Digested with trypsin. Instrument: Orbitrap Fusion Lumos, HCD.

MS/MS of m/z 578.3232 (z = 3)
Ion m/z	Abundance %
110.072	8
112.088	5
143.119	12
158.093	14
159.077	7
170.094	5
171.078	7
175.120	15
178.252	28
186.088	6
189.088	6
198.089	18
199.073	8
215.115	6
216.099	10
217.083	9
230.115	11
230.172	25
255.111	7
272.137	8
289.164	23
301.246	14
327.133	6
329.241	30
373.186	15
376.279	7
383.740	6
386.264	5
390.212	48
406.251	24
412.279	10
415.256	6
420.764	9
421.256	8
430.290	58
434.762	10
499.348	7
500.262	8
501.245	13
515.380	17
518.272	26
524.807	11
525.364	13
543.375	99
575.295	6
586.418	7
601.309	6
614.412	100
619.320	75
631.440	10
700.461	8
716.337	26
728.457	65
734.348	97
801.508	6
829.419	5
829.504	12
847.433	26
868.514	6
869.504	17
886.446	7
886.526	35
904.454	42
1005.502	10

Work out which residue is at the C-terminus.
Residue: arginine (R).

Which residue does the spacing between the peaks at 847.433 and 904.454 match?
The gap equals 57.021 and corresponds to glycine (G), which has a residue mass of 57.021.

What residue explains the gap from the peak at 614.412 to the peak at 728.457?
With a residue mass of 114.043, asparagine (N) matches the gap of 114.045.

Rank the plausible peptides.
1) (+229.16)-VTLANTGLDTQTGGR: 0.99

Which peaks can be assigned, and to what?
b(4) 614.412, b(3) 543.375, y(7) 734.348, y(6) 619.320, b(5) 728.457, b(2) 430.290, y(4) 390.212, y(9) 904.454, b(7) 886.526, b(1) 329.241, y(5) 518.272, y(8) 847.433, y(7)-H2O 716.337, whole tag 230.172, y(3) 289.164, int NT-H2O 198.089, a(3) 515.380, b(7)-NH3 869.504, y(1) 175.120, y(4)-NH3 373.186, a(1) 301.246, y(1)-NH3 158.093, y(5)-NH3 501.245, b(3)-H2O 525.364, b(6) 829.504, int TQ 230.115, y(10) 1005.502, int NT 216.099, b(2)-H2O 412.279, int DT 217.083, int DT-H2O 199.073, y(3)-NH3 272.137, y(5)-H2O 500.262, a(5) 700.461, int TG 159.077, a(4) 586.418, y(9)-H2O 886.446, y(6)-H2O 601.309, b(7)-H2O 868.514, a(6) 801.508, int DT-CO 189.088, int AN 186.088, y(2)-NH3 215.115, y(8)-H2O 829.419, immonium R-NH3 112.088

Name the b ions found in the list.
b1, b2, b3, b4, b5, b6 and b7.

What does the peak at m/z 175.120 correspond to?
The ion observed at m/z 175.120 is y(1). It represents the last residue (R), charge 1+.

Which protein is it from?
Glucose-1-phosphate cytidylyltransferase (Dhaf_4187, B8FTV2), residues 96 to 110.